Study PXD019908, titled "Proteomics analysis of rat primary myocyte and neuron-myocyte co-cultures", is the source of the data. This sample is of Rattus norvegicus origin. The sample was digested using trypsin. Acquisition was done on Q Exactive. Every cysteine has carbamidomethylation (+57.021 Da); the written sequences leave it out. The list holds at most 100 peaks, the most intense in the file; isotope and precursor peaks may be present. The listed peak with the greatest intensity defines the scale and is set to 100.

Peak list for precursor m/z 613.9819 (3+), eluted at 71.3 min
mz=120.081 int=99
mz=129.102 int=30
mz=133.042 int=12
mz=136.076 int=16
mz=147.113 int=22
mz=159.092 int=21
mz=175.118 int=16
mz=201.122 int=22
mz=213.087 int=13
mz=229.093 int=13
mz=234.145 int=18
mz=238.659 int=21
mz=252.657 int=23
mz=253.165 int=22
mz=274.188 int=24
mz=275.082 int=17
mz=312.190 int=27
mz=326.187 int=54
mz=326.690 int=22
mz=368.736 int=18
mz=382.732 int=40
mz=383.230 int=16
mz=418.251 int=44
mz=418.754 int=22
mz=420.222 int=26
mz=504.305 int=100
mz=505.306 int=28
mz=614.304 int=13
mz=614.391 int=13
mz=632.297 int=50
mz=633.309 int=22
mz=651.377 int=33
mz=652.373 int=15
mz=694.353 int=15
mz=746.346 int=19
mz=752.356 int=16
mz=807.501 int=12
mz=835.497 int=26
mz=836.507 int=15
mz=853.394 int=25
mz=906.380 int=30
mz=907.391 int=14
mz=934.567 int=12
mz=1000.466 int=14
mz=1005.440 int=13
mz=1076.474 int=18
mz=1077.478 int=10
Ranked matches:
1) LRPHFLAVCNPDWSK, probability 0.99
Modified residues: only the fixed ones; Formula: C84H126N24O21S; Explained intensity: 77%; Backbone bonds with an ion: 10 of 14; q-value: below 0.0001; Protein match: Phospholipid phosphatase 1 (Plpp1, O08564); Order taken from the database: L1-H4, P11-D12
Peak assignments: y1 at 147.113 | y2 at 234.145 | y3 at 420.222 | y5 at 632.297 | y6 at 746.346 | y7 at 906.380 | y8 at 1005.440 | y9 at 1076.474 | b4 at 504.305 | b4++ at 252.657 | b5 at 651.377 | b5++ at 326.187 | b6++ at 382.732 | b7 at 835.497 | b7++ at 418.251 | b8 at 934.567 | y1-H2O at 129.102 | b2-NH3 at 253.165 | b3-H2O++ at 175.118 | a7 at 807.501 | internal-PD at 213.087 | internal-CN at 275.082 | imm. F at 120.081 | imm. C(cam) at 133.042 | imm. W at 159.092 | b5++ isotope at 326.690 | b6++ isotope at 383.230 | b7++ isotope at 418.754 | b4 isotope at 505.306 | b7 isotope at 836.507 | y7 isotope at 907.391 | y9 isotope at 1077.478